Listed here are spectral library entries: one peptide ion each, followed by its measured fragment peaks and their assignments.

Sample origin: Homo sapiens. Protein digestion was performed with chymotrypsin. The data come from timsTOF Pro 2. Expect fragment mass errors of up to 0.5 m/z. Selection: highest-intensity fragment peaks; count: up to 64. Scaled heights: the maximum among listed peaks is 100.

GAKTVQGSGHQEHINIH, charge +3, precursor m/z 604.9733
	(269.19 22%) y(2)
	(340.22 31%)
	(348.10 19%)
	(358.24 32%) b(4)
	(436.75 21%)
	(445.76 22%) y(7)^2
	(457.30 37%) b(5)
	(496.31 21%) y(4)
	(541.52 21%)
	(542.09 23%)
	(543.29 18%)
	(562.31 88%)
	(562.64 100%)
	(562.98 80%)
	(563.31 34%)
	(565.02 18%)
	(583.98 21%)
	(584.25 19%)
	(584.65 18%)
	(585.11 19%)
	(586.32 72%) y(10)^2 or y(16)^3
	(586.79 21%)
	(587.30 23%)
	(590.00 30%)
	(591.81 18%)
	(593.32 32%)
	(593.65 39%)
	(596.77 20%)
	(598.99 41%)
	(599.32 89%) parent-H2O^3
	(599.65 82%)
	(599.82 19%)
	(599.99 54%)
	(600.27 40%)
	(600.52 46%)
	(600.77 28%)
	(601.02 36%)
	(601.27 29%)
	(614.81 65%) y(11)^2
	(615.31 20%)
	(615.82 20%)
	(634.36 22%)
	(645.33 32%)
	(653.29 36%)
	(670.33 53%)
	(670.47 19%)
	(670.83 58%)
	(679.34 38%)
	(715.00 19%)
	(715.32 21%)
	(721.63 18%)
	(728.37 90%) y(13)^2
	(728.87 65%)
	(729.37 27%)
	(762.40 18%) y(6)
	(770.39 22%)
	(772.89 81%) b(15)^2
	(773.39 38%)
	(778.89 76%) y(14)^2
	(779.39 99%)
	(815.43 33%)
	(829.43 50%) b(16)^2
	(843.44 26%)
	(978.40 19%)
Match probability: 99%

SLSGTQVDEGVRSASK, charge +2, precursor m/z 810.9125
	(234.18 14%) y(2)
	(314.20 16%)
	(388.28 22%)
	(392.25 17%) y(4)
	(401.25 15%)
	(444.24 13%)
	(463.28 18%)
	(483.32 21%)
	(494.30 18%)
	(548.34 35%) y(5)
	(549.33 26%)
	(556.29 14%) b(6)-H2O
	(557.32 13%)
	(560.29 15%)
	(571.27 16%)
	(574.30 35%) b(6)
	(586.31 22%)
	(635.83 19%)
	(637.35 24%)
	(639.34 19%)
	(646.83 25%)
	(654.32 14%)
	(655.35 30%) b(7)-H2O
	(656.68 13%)
	(667.35 68%) y(13)^2
	(667.84 16%)
	(668.36 18%)
	(668.86 33%)
	(684.85 19%)
	(702.37 36%)
	(702.86 23%)
	(704.42 34%) y(7)
	(705.52 21%)
	(710.87 75%) y(14)^2
	(711.37 43%)
	(769.30 16%)
	(770.38 26%) b(8)-H2O
	(788.39 33%) b(8)
	(792.90 14%)
	(793.90 14%)
	(795.92 20%)
	(801.92 31%) parent-H2O^2
	(802.41 34%)
	(802.43 60%)
	(802.91 50%)
	(803.09 16%)
	(812.93 100%)
	(833.45 95%) y(8)
	(834.47 19%) y(8) iso1
	(872.56 19%)
	(927.45 16%)
	(930.47 16%) y(9)-H2O
	(948.47 91%) y(9)
	(949.47 34%) y(9) iso1
	(964.39 14%)
	(965.38 28%)
	(1047.47 17%)
	(1047.53 38%) y(10)
	(1051.54 14%)
	(1073.49 16%) b(11)
	(1090.18 19%)
	(1159.55 14%)
	(1175.57 24%) y(11)
	(1422.66 30%)
Match probability: 99%

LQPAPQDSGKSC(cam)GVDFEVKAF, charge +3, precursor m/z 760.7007
	(214.19 1%)
	(225.16 3%) b(2)-NH3
	(242.18 16%) b(2)
	(243.19 1%)
	(322.16 1%)
	(341.18 2%)
	(365.25 3%) y(3)
	(410.27 4%) b(4)
	(464.31 3%) y(4)
	(509.26 2%)
	(601.64 1%)
	(619.64 1%)
	(624.31 12%) y(17)^3
	(624.65 9%)
	(624.98 6%)
	(625.32 5%)
	(625.98 2%)
	(650.81 1%)
	(680.34 42%)
	(680.67 51%) y(19)^3
	(681.01 39%)
	(681.34 16%)
	(681.67 8%)
	(706.36 1%)
	(717.02 2%)
	(717.35 3%)
	(717.69 1%)
	(722.36 1%)
	(723.02 2%)
	(723.35 4%)
	(740.41 5%) y(6)
	(740.79 1%)
	(749.70 2%)
	(755.38 3%)
	(766.38 1%)
	(788.35 2%)
	(817.88 2%)
	(823.89 1%)
	(829.87 1%)
	(838.88 1%)
	(853.41 1%)
	(853.90 3%)
	(855.43 3%) y(7)
	(901.92 3%)
	(902.42 1%)
	(902.44 1%)
	(902.93 2%)
	(935.93 20%) y(17)^2
	(936.43 18%)
	(936.94 13%)
	(937.44 7%)
	(937.94 7%)
	(971.45 4%) y(18)^2
	(971.96 3%)
	(972.45 3%)
	(1011.47 2%)
	(1019.97 100%) y(19)^2
	(1020.47 94%)
	(1020.90 1%)
	(1020.97 66%)
	(1021.45 2%)
	(1021.48 30%)
	(1021.98 12%)
	(1022.48 3%)
Match probability: 99%

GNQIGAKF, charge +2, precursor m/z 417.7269
	(226.12 8%)
	(278.18 8%)
	(280.17 11%)
	(282.15 8%) b(3)-H2O
	(283.13 33%) b(3)-NH3
	(287.22 9%)
	(294.17 20%)
	(294.19 9%)
	(294.21 37%) y(2)
	(295.22 7%)
	(300.16 11%) b(3)
	(304.19 8%)
	(314.22 8%)
	(351.20 38%)
	(352.20 10%)
	(365.25 16%) y(3)
	(368.23 17%)
	(375.73 11%)
	(379.24 13%)
	(383.14 10%)
	(391.23 17%)
	(394.70 8%)
	(395.21 17%) b(4)-H2O
	(395.71 10%)
	(396.21 8%)
	(397.74 7%)
	(399.22 7%)
	(404.25 8%) y(4)-H2O
	(405.24 7%)
	(408.26 9%)
	(412.92 9%)
	(422.27 100%) y(4)
	(423.27 45%)
	(432.25 18%)
	(459.96 15%)
	(465.78 7%)
	(479.25 7%)
	(487.28 7%)
	(491.99 8%)
	(495.33 9%)
	(496.78 10%)
	(498.33 9%)
	(510.24 14%)
	(525.26 13%)
	(535.35 61%) y(5)
	(536.35 15%) y(5) iso1
	(541.30 9%) b(6)
	(542.29 11%)
	(547.82 7%)
	(552.35 8%)
	(573.35 7%)
	(577.33 9%)
	(602.32 11%)
	(639.36 8%)
	(645.38 14%)
	(646.37 38%) y(6)-NH3
	(647.37 9%) y(6)-NH3 iso1
	(648.38 16%)
	(663.40 21%) y(6)
	(664.40 10%) y(6) iso1
	(704.25 8%)
	(721.26 54%)
	(722.25 19%)
	(794.43 7%)
Match probability: 99%

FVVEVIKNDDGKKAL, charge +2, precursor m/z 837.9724
	(271.17 27%)
	(273.15 21%)
	(328.21 14%) b(3)-H2O
	(332.27 15%)
	(347.25 19%)
	(387.18 20%)
	(447.29 19%) a(4)
	(475.28 27%) b(4)
	(476.28 19%)
	(516.37 47%) y(5)
	(518.37 14%)
	(546.35 20%) a(5)
	(556.33 15%) b(5)-H2O
	(572.82 28%)
	(574.35 61%) b(5)
	(574.37 19%)
	(631.39 37%) y(6)
	(631.42 23%)
	(646.76 16%)
	(659.33 22%) a(6)
	(673.91 21%)
	(687.42 16%) b(6)
	(691.40 29%)
	(708.39 15%)
	(714.91 22%) y(13)^2
	(715.42 65%)
	(715.93 16%)
	(719.38 15%)
	(719.41 25%)
	(729.36 39%) y(7)-NH3
	(736.92 89%) b(13)^2
	(737.30 15%)
	(737.32 18%)
	(737.42 77%)
	(737.93 67%)
	(738.42 40%)
	(763.93 15%)
	(764.44 15%) y(14)^2
	(764.92 20%)
	(764.95 23%)
	(765.44 21%)
	(771.40 20%)
	(772.44 61%) b(14)^2
	(772.94 100%)
	(773.44 59%)
	(773.94 35%)
	(828.97 94%) parent-H2O^2
	(829.00 17%)
	(829.44 32%)
	(829.46 29%)
	(829.48 22%)
	(839.98 20%)
	(842.43 16%) y(8)-H2O
	(860.45 49%) y(8)
	(882.53 25%)
	(921.27 25%)
	(997.40 19%)
	(1066.84 20%)
	(1101.60 36%) y(10)
	(1121.54 14%)
	(1160.59 20%)
	(1201.67 15%)
	(1279.68 16%)
	(1372.22 22%)
Match probability: 99%

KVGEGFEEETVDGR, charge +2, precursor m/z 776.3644
	(305.13 9%)
	(397.23 9%) b(4)-NH3
	(471.28 12%) b(5)
	(491.31 9%)
	(517.72 14%)
	(535.82 26%)
	(535.83 14%)
	(535.85 9%)
	(561.31 10%)
	(562.81 12%)
	(574.33 11%)
	(582.81 11%)
	(584.34 11%)
	(584.74 12%)
	(604.84 30%)
	(611.26 9%)
	(615.35 11%)
	(618.34 12%) b(6)
	(619.81 9%)
	(632.88 100%)
	(634.41 9%) y(11)^2
	(641.33 11%)
	(644.71 12%)
	(662.80 10%) y(12)^2
	(666.82 9%)
	(678.40 11%)
	(685.34 9%)
	(690.38 12%)
	(691.29 10%)
	(694.35 16%)
	(710.38 10%)
	(712.34 16%) y(13)^2
	(725.05 11%)
	(730.38 9%) b(7)-NH3
	(739.67 9%)
	(742.71 10%)
	(744.88 12%)
	(754.93 15%)
	(754.94 12%)
	(759.36 14%)
	(760.06 9%)
	(767.38 15%) parent-H2O^2
	(767.87 96%)
	(767.93 12%)
	(768.34 13%)
	(768.37 46%)
	(768.39 10%)
	(768.86 15%)
	(768.88 14%)
	(769.37 11%)
	(769.70 9%)
	(778.38 37%)
	(778.42 11%)
	(805.38 13%) y(7)
	(825.37 10%)
	(869.11 12%)
	(890.05 14%)
	(913.11 9%)
	(934.41 21%) y(8)
	(944.81 9%)
	(1138.48 15%) y(10)
	(1139.49 9%) y(10) iso1
	(1324.53 14%) y(12)
	(1325.54 27%)
Match probability: 99%